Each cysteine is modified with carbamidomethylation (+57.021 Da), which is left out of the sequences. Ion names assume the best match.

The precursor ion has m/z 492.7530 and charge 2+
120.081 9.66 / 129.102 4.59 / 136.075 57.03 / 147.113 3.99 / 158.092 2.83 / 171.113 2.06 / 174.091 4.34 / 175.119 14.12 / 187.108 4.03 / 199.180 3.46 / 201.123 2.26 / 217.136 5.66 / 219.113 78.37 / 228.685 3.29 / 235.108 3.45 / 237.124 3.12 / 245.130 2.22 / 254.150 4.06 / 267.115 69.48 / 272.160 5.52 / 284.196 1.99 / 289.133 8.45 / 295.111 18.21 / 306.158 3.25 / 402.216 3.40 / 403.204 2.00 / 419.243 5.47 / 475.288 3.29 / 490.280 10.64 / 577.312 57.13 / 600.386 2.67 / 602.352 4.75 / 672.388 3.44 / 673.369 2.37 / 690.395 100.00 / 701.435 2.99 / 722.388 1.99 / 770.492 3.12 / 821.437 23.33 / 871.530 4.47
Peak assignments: {"175.119": "y_1 +R", "306.158": "y_2 +M", "419.243": "y_3 +I", "490.280": "y_4 +A", "577.312": "y_5 +S", "690.395": "y_6 +L", "821.437": "y_7 +M", "295.111": "b_2 +YM", "158.092": "y_1-NH3", "289.133": "y_2-NH3", "402.216": "y_3-NH3", "672.388": "y_6-H2O", "673.369": "y_6-NH3", "267.115": "a_2", "201.123": "internal-LS", "217.136": "internal-ML-CO", "245.130": "internal-ML", "254.150": "internal-LSA-H2O", "272.160": "internal-LSA", "403.204": "internal-MLSA", "136.075": "imm(Y)"}
Call: YMLSAIMR [0.99]
PTMs: none
Elemental formula: C43H73N11O11S2
Precursor error: -1.8 ppm
Bond coverage: 7 of 7
Neutral mass: 983.491 Da
Order not shown by the fragments: none

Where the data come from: Proteins were proteolysed with trypsin. Setup: Q Exactive HF, HCD.